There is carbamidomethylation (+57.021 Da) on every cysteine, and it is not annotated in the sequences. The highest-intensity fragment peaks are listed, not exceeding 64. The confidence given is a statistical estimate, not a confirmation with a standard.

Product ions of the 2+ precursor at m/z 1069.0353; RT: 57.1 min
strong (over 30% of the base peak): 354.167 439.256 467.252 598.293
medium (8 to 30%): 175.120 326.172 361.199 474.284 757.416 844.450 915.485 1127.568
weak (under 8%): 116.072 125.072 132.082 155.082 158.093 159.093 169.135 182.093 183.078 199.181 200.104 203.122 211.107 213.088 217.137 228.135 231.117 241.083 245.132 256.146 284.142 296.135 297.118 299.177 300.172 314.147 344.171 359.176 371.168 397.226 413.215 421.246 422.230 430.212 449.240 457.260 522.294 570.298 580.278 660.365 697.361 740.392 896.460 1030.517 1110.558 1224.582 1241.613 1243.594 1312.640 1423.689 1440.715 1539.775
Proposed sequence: [Gln->pyro-Glu]-QELLMVQANPDASPWLWR
Posterior probability: 99%
Elemental formula: C98H145N25O27S; Theoretical neutral mass: 2136.0462 Da; Explained intensity: 94%; Source protein: Tubby-related protein 2 (TULP2, O00295); Stretches of unproven order: Q1-E2
Explained peaks:
467.25  b4
354.17  b3
439.26  a4
598.29  b5
757.42  y5
361.20  y2
1127.57  y9
175.12  y1
915.49  y7
844.45  y6
326.17  a3
474.28  y3
697.36  b6
1241.61  y10
228.14  VQ internal
284.14  PW internal
203.12  MV-CO internal
1312.64  y11
1440.72  y12
1423.69  y12-NH3
359.18  MVQ internal
896.46  b8
231.12  MV internal
314.15  QAN internal
344.17  y2-NH3
200.10  QA internal
397.23  PWL internal
159.09  imm(W)
1539.78  y13
213.09  a2
245.13  LM internal
740.39  y5-NH3
449.24  b4-H2O
1224.58  y10-NH3
241.08  b2
1030.52  y8
660.37  y4
430.21  MVQA internal
158.09  y1-NH3
256.15  PW-CO internal
570.30  a5
217.14  LM-CO internal
457.26  y3-NH3
300.17  WL internal
413.22  VQAN internal
580.28  b5-H2O

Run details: The specimen is from Homo sapiens. Protease used: trypsin. The fragmentation method was HCD.